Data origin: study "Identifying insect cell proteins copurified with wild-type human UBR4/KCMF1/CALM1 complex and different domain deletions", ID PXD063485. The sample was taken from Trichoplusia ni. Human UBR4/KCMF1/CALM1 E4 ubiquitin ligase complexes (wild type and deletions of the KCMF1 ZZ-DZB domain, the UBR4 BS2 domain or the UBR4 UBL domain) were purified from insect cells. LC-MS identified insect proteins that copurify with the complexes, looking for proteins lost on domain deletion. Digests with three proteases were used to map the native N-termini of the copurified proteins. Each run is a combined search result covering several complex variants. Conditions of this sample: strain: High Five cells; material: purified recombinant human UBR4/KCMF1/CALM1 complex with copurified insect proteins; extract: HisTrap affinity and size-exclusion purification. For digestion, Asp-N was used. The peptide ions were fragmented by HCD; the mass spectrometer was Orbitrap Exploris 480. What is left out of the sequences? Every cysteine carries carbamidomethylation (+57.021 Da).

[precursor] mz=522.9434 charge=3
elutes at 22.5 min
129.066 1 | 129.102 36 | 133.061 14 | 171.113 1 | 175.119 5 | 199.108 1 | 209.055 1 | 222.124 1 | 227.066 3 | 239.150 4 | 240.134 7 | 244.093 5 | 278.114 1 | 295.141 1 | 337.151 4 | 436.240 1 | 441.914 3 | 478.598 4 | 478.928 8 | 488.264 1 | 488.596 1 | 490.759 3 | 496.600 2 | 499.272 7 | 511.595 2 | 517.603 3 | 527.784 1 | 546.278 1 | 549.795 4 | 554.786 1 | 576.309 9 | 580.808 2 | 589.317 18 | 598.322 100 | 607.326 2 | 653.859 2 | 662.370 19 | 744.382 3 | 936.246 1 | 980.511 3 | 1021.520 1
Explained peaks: 171.11 [int PT-CO], 175.12 [y1], 199.11 [int PT], 227.07 [b2-NH3], 244.09 [b2], 441.91 [y11 3+], 490.76 [y8-NH3 2+], 499.27 [y8 2+], 549.80 [y9 2+], 580.81 [b10 2+], 589.32 [y5-H2O], 598.32 [y10 2+], 607.33 [y5], 653.86 [y11-NH3 2+], 662.37 [y11 2+], 744.38 [y6], 980.51 [y8-NH3]
Best hit: DQKPTPRHSIMTR
Reliability: 99%
PTMs: none | Molecular formula: C65H111N23O20S | Calculated monoisotopic mass: 1565.8096 Da | Cleavages seen: 8 of 12 | Taxon: Trichoplusia ni | Neutral mass: 1565.808 Da | Specificity: one end was not made by the enzyme | Order taken from the database: D1-Q2, P6-R7, S9-I10, M11-T12